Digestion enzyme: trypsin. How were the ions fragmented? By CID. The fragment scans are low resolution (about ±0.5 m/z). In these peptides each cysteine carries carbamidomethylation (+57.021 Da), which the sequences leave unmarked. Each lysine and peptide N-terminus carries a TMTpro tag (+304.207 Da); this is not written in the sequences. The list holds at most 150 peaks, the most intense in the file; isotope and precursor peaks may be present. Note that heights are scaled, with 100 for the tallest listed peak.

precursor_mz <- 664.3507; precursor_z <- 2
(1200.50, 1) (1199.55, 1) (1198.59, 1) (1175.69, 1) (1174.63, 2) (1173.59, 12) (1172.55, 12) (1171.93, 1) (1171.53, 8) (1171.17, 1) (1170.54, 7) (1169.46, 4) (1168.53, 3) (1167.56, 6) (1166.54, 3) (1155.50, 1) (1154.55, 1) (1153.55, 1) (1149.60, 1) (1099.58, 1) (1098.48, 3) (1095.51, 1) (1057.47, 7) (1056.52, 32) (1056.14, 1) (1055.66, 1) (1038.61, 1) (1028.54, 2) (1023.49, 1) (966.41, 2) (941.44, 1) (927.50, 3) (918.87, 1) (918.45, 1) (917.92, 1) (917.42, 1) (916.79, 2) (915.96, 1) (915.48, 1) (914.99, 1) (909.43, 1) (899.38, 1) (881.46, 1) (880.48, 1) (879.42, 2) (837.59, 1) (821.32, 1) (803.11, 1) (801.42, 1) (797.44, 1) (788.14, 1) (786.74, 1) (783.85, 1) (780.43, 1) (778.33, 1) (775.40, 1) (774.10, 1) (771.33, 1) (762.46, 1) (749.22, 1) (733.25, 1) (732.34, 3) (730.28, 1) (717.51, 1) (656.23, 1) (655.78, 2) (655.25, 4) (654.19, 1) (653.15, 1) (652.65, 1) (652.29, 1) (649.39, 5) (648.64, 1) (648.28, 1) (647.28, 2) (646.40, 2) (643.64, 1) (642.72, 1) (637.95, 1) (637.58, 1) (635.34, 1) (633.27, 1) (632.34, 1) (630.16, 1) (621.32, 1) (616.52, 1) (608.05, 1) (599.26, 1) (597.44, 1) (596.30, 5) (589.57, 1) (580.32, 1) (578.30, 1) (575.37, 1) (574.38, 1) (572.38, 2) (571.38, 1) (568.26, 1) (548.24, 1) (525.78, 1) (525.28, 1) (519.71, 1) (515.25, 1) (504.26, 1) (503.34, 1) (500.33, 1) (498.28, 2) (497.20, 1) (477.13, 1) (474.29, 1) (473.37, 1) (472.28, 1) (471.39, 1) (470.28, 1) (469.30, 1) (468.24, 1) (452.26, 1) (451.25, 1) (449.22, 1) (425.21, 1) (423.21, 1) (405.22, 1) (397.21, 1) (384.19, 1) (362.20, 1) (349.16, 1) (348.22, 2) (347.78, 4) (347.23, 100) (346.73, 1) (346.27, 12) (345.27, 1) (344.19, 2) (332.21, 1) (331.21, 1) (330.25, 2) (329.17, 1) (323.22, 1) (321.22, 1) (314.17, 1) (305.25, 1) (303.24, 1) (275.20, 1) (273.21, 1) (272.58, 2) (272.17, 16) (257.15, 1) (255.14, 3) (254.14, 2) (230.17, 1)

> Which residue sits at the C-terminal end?
Arginine (R)

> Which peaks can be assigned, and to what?
272.17 -> y2 +PR | 732.34 -> y6 | 596.30 -> b3 +GSF | 927.50 -> b6 +PSF | 1056.52 -> b7 +E | 255.14 -> y2-NH3 | 655.25 -> parent-H2O^2+ | 597.44 -> b3 isotope | 733.25 -> y6 isotope | 1057.47 -> b7 isotope

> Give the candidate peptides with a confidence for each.
GSFPSFEPR
Confidence: 99%

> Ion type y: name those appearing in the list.
y2 and y6.

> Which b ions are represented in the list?
b3, b6 and b7.

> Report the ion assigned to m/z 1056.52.
m/z 1056.52 is assigned as b7, that is, the first 7 residues (GSFPSFE), charge 1+.

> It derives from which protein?
Membrane-associated tyrosine- and threonine-specific cdc2-inhibitory kinase (PKMYT1, Q99640), residues 478 to 486.